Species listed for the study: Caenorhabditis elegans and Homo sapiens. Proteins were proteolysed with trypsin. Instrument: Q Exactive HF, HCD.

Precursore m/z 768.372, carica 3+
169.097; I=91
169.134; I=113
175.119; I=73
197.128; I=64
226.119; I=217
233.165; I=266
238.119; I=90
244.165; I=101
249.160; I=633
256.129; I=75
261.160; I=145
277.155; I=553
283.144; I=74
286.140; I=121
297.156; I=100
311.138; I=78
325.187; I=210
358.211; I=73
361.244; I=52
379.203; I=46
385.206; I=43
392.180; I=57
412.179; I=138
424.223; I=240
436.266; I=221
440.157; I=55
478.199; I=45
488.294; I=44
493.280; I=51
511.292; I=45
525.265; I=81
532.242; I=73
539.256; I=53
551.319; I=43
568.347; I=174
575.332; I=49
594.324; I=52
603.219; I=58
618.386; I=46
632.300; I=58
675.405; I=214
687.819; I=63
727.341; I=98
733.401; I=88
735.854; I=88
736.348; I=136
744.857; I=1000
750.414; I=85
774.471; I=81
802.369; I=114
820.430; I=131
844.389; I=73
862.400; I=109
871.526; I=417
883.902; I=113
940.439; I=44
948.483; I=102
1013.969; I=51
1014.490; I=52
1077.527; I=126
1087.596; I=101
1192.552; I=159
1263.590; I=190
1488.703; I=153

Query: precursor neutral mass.
2302.094 Da, found by subtracting 1.00728 from the m/z and multiplying the difference by 3.

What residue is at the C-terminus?
Lysine (K)

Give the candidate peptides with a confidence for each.
LYFLYDPQADEQSGTSGQRK, firm, 99%

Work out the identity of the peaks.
[(488.294, "y4"), (575.332, "y5"), (733.401, "y7"), (820.430, "y8"), (948.483, "y9"), (1077.527, "y10"), (1192.552, "y11"), (1263.590, "y12"), (632.300, "y12++"), (1488.703, "y14"), (744.857, "y14++"), (802.369, "y15++"), (883.902, "y16++"), (940.439, "y17++"), (1013.969, "y18++"), (277.155, "b2"), (424.223, "b3"), (687.819, "y13-NH3++"), (735.854, "y14-H2O++"), (736.348, "y14-NH3++"), (249.160, "a2"), (226.119, "internal PQ"), (233.165, "internal FL-CO"), (261.160, "internal FL"), (283.144, "internal YF-CO"), (297.156, "internal PQA"), (311.138, "internal YF"), (392.180, "internal LYD")]

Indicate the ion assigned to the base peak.
mz=744.857; ion=y14++; description=the last 14 residues (PQADEQSGTSGQRK), charge 2+

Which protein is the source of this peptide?
Protein Skeletor (CELE_F20D1.3, Q93535, Caenorhabditis elegans), residues 43 to 62.

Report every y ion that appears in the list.
y4, y5, y7, y8, y9, y10, y11, y12, y14, y15, y16, y17 and y18.

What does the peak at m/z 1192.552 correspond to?
The m/z 1192.552 peak is y11, meaning the last 11 residues (DEQSGTSGQRK), charge 1+.